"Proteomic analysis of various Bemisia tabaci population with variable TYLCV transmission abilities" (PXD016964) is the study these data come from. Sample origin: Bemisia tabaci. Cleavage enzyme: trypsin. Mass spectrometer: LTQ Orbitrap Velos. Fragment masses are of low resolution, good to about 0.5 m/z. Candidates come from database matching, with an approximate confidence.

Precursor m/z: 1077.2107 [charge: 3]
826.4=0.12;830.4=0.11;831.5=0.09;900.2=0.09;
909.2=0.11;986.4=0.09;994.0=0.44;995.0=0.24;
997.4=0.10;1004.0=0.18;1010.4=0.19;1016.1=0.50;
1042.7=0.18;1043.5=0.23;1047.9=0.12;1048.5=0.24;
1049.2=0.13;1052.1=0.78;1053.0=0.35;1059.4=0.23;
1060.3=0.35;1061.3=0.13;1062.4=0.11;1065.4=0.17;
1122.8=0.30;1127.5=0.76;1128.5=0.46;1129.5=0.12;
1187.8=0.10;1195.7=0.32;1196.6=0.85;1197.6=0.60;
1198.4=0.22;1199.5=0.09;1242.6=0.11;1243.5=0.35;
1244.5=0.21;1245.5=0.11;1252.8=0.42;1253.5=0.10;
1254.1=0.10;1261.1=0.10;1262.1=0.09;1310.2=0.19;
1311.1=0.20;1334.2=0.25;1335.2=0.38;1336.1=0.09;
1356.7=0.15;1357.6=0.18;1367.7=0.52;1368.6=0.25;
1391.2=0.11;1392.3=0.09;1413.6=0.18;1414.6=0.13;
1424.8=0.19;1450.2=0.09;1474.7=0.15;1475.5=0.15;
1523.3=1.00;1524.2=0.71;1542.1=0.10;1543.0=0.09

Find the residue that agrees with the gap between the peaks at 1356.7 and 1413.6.
Gap 56.9: glycine (G), residue mass 57.0.

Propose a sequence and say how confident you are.
SPPTLDDIFTRPAEEFGNDPTVEALWAIK
Chance of being right: 99%

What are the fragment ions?
y7 = 830.4 | y10 = 1127.5 | y11 = 1242.6 | y12 = 1356.7 | y13 = 1413.6 | y18++ = 994.0 | y20++ = 1122.8 | y22++ = 1252.8 | y23++ = 1310.2 | y24++ = 1367.7 | y26++ = 1474.7 | y27++ = 1523.3 | y27+++ = 1016.1 | b9 = 986.4 | b11 = 1243.5 | b16++ = 909.2 | b19++ = 1052.1 | b25++ = 1357.6 | b26++ = 1450.2 | y10 iso1 = 1128.5 | b11 iso1 = 1244.5 | y13 iso1 = 1414.6